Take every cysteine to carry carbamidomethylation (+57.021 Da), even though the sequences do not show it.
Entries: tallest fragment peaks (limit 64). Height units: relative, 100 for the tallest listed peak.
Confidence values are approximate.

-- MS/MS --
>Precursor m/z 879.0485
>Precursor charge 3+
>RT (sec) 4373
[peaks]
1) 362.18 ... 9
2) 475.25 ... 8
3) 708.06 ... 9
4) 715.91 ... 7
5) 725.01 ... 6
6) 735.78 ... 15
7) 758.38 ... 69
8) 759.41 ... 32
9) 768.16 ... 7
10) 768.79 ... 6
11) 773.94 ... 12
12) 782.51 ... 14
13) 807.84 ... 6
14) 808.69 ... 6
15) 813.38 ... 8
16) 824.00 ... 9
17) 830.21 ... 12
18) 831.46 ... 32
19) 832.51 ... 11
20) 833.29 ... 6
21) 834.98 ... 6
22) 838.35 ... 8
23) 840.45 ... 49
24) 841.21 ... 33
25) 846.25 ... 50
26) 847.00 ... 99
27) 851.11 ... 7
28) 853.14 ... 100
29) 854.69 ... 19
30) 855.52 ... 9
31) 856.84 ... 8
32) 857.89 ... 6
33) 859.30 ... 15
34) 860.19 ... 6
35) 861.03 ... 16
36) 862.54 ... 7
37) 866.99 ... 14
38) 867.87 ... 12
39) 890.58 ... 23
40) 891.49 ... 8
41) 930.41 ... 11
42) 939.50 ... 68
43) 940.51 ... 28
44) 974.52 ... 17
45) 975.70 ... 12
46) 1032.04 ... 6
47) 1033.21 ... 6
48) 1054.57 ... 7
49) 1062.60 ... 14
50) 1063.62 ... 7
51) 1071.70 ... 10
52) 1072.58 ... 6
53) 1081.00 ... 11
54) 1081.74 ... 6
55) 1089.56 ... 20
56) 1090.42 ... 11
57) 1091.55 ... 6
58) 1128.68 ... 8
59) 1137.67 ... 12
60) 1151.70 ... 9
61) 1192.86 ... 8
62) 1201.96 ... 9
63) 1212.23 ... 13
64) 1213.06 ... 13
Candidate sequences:
1) LVDAICDKMS[Phospho]DSMDTDPSVLGASK: fair, 75%
2) LVDAICDKMSDS[Phospho]MDTDPSVLGASK: speculative, 20%
Observed mass: 2634.124 Da
Annotated peaks (best match): y(8) 758.38, b(16)(2+) 939.50, prec-98(3+) 846.25, b(14)(2+) 831.46, y(8)+i 759.41, b(16)-98(2+) 890.58, y(11) 1089.56, y(10) 974.52, y(16)(2+) 861.03, y(19)(2+) 1062.60, b(14)-98(2+) 782.51, y(22)(2+) 1212.23, b(13)(2+) 773.94, b(20)(2+) 1137.67, y(10)+i 975.70, b(16)-18(2+) 930.41, b(19)(2+) 1081.00, y(11)+i 1090.42, y(4) 362.18, b(22)(2+) 1201.96, y(5) 475.25, b(13)-98(2+) 725.01, b(19)-98(2+) 1032.04

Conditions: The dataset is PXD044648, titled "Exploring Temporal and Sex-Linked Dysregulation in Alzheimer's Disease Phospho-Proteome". The sample was prepared from Mus musculus. Sample conditions: material: hippocampus; time: 9 months of age; extract: TiO2-enriched phosphopeptides. Enzyme: trypsin. Instrument: LTQ Orbitrap Elite (fragmentation by CID). Expect fragment mass errors of up to 0.5 m/z.